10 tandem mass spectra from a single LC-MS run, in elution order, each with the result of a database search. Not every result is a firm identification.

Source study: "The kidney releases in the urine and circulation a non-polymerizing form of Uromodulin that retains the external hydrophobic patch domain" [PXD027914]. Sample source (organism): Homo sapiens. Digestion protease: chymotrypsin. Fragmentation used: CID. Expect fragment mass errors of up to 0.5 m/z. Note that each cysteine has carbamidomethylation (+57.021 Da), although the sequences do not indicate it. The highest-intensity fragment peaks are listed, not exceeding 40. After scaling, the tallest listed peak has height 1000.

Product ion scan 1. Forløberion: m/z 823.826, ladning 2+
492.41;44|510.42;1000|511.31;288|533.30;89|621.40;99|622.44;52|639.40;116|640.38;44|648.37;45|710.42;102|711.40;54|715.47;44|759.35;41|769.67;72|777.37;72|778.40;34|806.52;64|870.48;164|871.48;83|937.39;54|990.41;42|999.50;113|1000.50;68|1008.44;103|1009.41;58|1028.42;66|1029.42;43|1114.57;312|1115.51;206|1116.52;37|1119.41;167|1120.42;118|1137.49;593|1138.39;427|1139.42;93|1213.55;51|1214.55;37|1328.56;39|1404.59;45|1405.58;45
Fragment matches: 510.42 is y5, 639.40 is y6, 710.42 is y7, 870.48 is y8, 999.50 is y9, 1114.57 is y10, 1213.55 is y11, 1328.56 is y12, 715.47 is y13++, 533.30 is b5, 648.37 is b6, 777.37 is b7, 937.39 is b8, 1008.44 is b9, 1137.49 is b10, 1404.59 is b13, 492.41 is y5-H2O, 621.40 is y6-H2O, 759.35 is b7-H2O, 990.41 is b9-H2O, 1119.41 is b10-H2O, 511.31 is y5 M+1, 622.44 is y6-H2O M+1, 640.38 is y6 M+1, 711.40 is y7 M+1, 778.40 is b7 M+1, 871.48 is y8 M+1, 1000.50 is y9 M+1, 1009.41 is b9 M+1, 1115.51 is y10 M+1, 1120.42 is b10-H2O M+1, 1138.39 is b10 M+1, 1214.55 is y11 M+1, 1405.58 is b13 M+1
Call: GCTDVDECAEPGLSH (prob. 99%)

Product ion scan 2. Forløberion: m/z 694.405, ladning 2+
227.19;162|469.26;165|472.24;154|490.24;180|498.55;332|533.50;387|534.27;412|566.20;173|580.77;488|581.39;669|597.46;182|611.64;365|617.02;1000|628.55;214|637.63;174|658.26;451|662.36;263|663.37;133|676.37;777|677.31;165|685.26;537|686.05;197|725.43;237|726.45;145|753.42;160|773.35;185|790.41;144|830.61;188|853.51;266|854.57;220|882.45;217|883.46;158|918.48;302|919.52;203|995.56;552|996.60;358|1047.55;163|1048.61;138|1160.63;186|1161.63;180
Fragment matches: 534.27 is y5, 662.36 is y6, 790.41 is y7, 918.48 is y8, 1047.55 is y9, 1160.63 is y10, 580.77 is y10++, 637.63 is y11++, 227.19 is b2, 469.26 is b4, 597.46 is b5, 725.43 is b6, 853.51 is b7, 533.50 is b9++, 611.64 is b11++, 773.35 is y7-NH3, 628.55 is y11-H2O++, 685.26 is p-H2O++, 663.37 is y6 M+1, 726.45 is b6 M+1, 919.52 is y8 M+1
Call: LILEKQKPDGVF as its M+1 isotope (prob. 99%)

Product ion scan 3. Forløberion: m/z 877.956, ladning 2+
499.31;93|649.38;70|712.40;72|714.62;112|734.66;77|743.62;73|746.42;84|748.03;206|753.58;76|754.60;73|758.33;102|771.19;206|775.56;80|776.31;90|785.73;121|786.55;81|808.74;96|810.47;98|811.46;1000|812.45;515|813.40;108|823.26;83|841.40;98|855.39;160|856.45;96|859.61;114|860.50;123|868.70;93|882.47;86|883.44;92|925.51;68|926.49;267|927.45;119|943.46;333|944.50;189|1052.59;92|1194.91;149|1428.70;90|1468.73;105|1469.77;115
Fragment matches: 499.31 is y5, 811.46 is y8, 882.47 is y9, 1052.59 is y11, 771.19 is y15++, 943.46 is b9, 1468.73 is b14, 855.39 is b8-NH3, 925.51 is b9-H2O, 926.49 is b9-NH3, 868.70 is p-H2O++, 812.45 is y8 M+1, 856.45 is b8-NH3 M+1, 927.45 is b9-NH3 M+1, 944.50 is b9 M+1, 1469.77 is b14 M+1
Call: NVISCQGLAPSQGRPGL as its M+1 isotope (prob. 85%)

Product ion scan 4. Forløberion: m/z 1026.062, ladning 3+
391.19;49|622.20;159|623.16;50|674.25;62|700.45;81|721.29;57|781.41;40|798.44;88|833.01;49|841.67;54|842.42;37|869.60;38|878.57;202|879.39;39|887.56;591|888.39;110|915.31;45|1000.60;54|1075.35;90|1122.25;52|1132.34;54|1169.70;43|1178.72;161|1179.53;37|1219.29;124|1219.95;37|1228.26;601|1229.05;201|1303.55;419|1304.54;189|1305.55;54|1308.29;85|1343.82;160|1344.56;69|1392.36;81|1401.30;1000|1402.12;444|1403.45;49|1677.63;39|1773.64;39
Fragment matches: 391.19 is y3, 622.20 is y5, 721.29 is y6, 1303.55 is y12, 1677.63 is y15, 674.25 is b5, 915.31 is b8, 1075.35 is b9, 1132.34 is b10, 700.45 is b13++, 1773.64 is b16, 887.56 is b16++, 1000.60 is b18++, 1122.25 is b21++, 1178.72 is b22++, 1228.26 is b23++, 1308.29 is b24++, 1343.82 is b25++, 1401.30 is b26++, 878.57 is b16-H2O++, 1169.70 is b22-H2O++, 1219.29 is b23-H2O++, 1392.36 is b26-H2O++, 623.16 is y5 M+1, 1304.54 is y12 M+1
Call: HCECSPGSCGPGLDCVPEGDALVCADPC (prob. 99%)

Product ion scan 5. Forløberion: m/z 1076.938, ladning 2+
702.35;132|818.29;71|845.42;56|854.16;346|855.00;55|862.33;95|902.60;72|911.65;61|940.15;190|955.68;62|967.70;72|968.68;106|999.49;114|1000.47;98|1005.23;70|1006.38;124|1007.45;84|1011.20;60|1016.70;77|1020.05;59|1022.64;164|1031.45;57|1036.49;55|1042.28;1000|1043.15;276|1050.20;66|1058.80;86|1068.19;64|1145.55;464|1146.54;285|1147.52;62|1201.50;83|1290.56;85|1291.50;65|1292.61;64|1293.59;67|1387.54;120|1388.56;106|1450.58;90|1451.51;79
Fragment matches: 702.35 is y7, 862.33 is y8, 999.49 is y9, 1201.50 is y11, 1387.54 is y12, 854.16 is y15++, 940.15 is y17++, 1290.56 is b11, 1450.58 is b12, 1291.50 is b11 M+1, 1388.56 is y12 M+1, 1451.51 is b12 M+1
Call: SWGDFGDWSDHCPKGACGL as its M+1 isotope (prob. 99%)

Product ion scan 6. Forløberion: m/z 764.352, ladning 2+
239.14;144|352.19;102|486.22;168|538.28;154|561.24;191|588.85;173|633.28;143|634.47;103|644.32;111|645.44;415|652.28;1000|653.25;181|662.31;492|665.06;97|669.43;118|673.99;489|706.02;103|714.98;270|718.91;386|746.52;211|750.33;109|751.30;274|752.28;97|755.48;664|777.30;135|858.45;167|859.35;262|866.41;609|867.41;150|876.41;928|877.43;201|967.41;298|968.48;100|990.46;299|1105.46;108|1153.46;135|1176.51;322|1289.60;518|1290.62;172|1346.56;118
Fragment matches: 239.14 is y2, 352.19 is y3, 538.28 is y5, 652.28 is y6, 751.30 is y7, 866.41 is y8, 967.41 is y9, 1153.46 is y11, 561.24 is b5, 662.31 is b6, 777.30 is b7, 876.41 is b8, 990.46 is b9, 1105.46 is b10, 1176.51 is b11, 1289.60 is b12, 1346.56 is b13, 644.32 is b6-H2O, 858.45 is b8-H2O, 859.35 is b8-NH3, 755.48 is p-H2O++, 653.25 is y6 M+1, 752.28 is y7 M+1, 867.41 is y8 M+1, 877.43 is b8 M+1, 968.48 is y9 M+1, 1290.62 is b12 M+1
Call: FINDATDVNDALGY (prob. 99%)

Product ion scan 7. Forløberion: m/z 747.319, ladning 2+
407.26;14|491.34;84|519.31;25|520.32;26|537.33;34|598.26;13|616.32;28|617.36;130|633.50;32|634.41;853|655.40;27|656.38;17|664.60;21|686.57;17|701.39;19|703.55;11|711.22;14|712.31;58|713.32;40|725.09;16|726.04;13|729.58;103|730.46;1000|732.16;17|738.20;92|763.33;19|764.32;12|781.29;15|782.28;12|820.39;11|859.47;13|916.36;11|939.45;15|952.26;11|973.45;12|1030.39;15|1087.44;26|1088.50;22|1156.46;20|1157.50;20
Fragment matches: 655.40 is y8, 712.31 is y9, 1087.44 is y14, 520.32 is b7, 634.41 is b9, 616.32 is b9-H2O, 617.36 is b9-NH3, 738.20 is p-H2O++, 1088.50 is y14 M+1
Call: GGGSFGGGGFGGGGFGGGF as its M+1 isotope (prob. 99%)

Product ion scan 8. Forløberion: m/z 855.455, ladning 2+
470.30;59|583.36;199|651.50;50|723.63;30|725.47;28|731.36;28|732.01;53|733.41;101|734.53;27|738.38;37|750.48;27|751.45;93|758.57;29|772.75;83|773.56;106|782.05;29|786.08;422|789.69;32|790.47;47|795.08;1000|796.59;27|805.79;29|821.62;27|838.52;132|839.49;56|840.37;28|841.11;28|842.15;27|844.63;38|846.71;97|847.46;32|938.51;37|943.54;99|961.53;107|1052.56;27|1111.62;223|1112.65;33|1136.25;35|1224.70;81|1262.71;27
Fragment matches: no ion series assigned
Call: no peptide assigned

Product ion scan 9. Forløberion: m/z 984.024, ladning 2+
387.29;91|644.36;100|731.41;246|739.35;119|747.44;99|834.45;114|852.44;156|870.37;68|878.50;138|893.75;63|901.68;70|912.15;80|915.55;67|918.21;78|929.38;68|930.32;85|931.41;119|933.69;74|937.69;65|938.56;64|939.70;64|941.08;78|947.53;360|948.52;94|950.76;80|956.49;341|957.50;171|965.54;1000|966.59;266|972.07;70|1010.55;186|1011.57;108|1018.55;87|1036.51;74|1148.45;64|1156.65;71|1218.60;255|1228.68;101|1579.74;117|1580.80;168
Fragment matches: 387.29 is y4, 956.49 is y9, 1156.65 is y11, 1010.55 is b10, 1579.74 is b15, 1218.60 is b12-H2O, 957.50 is y9 M+1, 1011.57 is b10 M+1
Call: ITSQIGPISLPEDVEPGTL as its M+1 isotope (prob. 60%)

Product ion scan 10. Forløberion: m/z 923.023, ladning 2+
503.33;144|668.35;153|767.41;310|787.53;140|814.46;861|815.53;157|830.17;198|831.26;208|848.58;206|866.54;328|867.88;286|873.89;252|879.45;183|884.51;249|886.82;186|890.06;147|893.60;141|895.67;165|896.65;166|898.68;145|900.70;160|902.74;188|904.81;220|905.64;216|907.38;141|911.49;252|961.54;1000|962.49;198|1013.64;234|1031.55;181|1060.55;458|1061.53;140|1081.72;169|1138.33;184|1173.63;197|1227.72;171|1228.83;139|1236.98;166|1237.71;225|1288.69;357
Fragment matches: 503.33 is y5, 814.46 is y8, 961.54 is y9, 1060.55 is y10, 1173.63 is y11, 1288.69 is y12, 830.17 is y16++, 884.51 is b9, 1031.55 is b10, 767.41 is b8-H2O, 866.54 is b9-H2O, 1013.64 is b10-H2O, 815.53 is y8 M+1, 962.49 is y9 M+1, 1061.53 is y10 M+1
Call: VSIGSIDIVFPDVISKGV (prob. 90%)